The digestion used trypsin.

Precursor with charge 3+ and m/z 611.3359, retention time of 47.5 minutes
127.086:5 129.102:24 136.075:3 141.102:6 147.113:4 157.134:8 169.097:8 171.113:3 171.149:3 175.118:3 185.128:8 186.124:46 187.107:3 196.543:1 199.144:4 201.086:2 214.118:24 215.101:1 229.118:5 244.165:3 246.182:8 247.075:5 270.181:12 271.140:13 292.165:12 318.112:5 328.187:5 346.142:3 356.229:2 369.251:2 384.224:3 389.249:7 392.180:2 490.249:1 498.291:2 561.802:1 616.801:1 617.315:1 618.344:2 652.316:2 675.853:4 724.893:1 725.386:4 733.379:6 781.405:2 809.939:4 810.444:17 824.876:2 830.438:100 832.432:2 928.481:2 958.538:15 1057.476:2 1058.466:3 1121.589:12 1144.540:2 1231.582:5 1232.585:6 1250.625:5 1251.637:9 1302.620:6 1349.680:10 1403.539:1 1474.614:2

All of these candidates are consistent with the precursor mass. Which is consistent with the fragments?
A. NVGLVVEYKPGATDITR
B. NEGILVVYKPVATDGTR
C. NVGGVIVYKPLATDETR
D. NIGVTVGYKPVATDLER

A, that is, NVGLVVEYKPGATDITR.

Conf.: secure, 99%
What each peak is:
| m/z | ion |
|---|---|
| 830.438 | y(8)+ |
| 186.124 | a(2)+ |
| 214.118 | b(2)+ |
| 958.538 | y(9)+ |
| 271.140 | b(3)+ |
| 270.181 | internal VGL |
| 1121.589 | y(10)+ |
| 292.165 | internal YK |
| 1349.680 | y(12)+ |
| 389.249 | y(3)+ |
| 733.379 | y(7)+ |
| 1250.625 | y(11)+ |
| 229.118 | internal VE |
| 328.187 | internal VVE |
| 809.939 | y(15)++ |
| 199.144 | internal VV |
| 171.113 | internal GL |
| 136.075 | immonium Y |
| 384.224 | b(4)+ |
| 175.118 | y(1)+ |
| 171.149 | internal VV-CO |
| 369.251 | internal VGLV |
| 356.229 | a(4)+ |
| 392.180 | internal VEY |
| 724.893 | y(13)++ |
| 617.315 | y(11)-NH3++ |
Looks chimeric with: IAMDVASSEFYKEDVK, 3+, precursor 611.30. Ions: y(1)+ 147.113, b(2)+ 185.128, y(2)+ 246.182, y(4)+ 490.249, y(5)+ 618.344, y(6)+ 781.405, y(10)+ 1231.582, y(11)+ 1302.620